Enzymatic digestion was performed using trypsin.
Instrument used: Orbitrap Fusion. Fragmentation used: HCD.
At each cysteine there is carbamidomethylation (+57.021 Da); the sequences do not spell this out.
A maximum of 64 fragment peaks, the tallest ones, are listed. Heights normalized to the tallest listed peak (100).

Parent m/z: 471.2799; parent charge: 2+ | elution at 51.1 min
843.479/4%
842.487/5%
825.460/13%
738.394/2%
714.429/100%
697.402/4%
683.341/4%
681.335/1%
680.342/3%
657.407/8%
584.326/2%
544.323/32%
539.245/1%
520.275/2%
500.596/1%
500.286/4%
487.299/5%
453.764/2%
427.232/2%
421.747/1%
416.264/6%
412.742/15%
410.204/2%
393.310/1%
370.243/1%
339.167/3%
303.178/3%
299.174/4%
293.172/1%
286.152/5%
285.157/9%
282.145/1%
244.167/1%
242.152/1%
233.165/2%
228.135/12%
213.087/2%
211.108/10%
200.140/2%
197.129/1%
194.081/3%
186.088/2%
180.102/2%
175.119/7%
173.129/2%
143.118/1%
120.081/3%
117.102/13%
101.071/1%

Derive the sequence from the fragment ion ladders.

Precursor m/z 471.2799 at 2+ works out to 940.545 Da neutral mass.

The y series is read from the C-terminus and starts from water plus a proton (19.018):
y1 175.119: +156.101 = R
y2 303.178: +128.059 = Q
y3 416.264: +113.086 = L/I
y4 487.299: +71.035 = A
y5 544.323: +57.024 = G
y6 657.407: +113.084 = L/I
y7 714.429: +57.022 = G
y8 842.487: +128.058 = Q
Going from the last y ion to the whole peptide (MH+): 99.07 = V

b-ion series, N-terminus onward, starting at 1.007 (a proton):
b2 228.135: +227.128 = perhaps A + R, or L/I + N, or Q + V (order unknown)
b3 285.157: +57.022 = G

Result: VQGLGAIQR, 940.545 Da (calculated). These steps cannot tell L from I.

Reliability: firm
Fragment assignments:
101.071 → Imm-Q
175.119 → y1
186.088 → internal QG
200.140 → a2
211.108 → b2-NH3
228.135 → b2
242.152 → internal IQ
285.157 → b3
286.152 → y2-NH3
299.174 → internal QGL
303.178 → y2
416.264 → y3
421.747 → y8++
487.299 → y4
544.323 → y5
657.407 → y6
697.402 → y7-NH3
714.429 → y7
825.460 → y8-NH3
842.487 → y8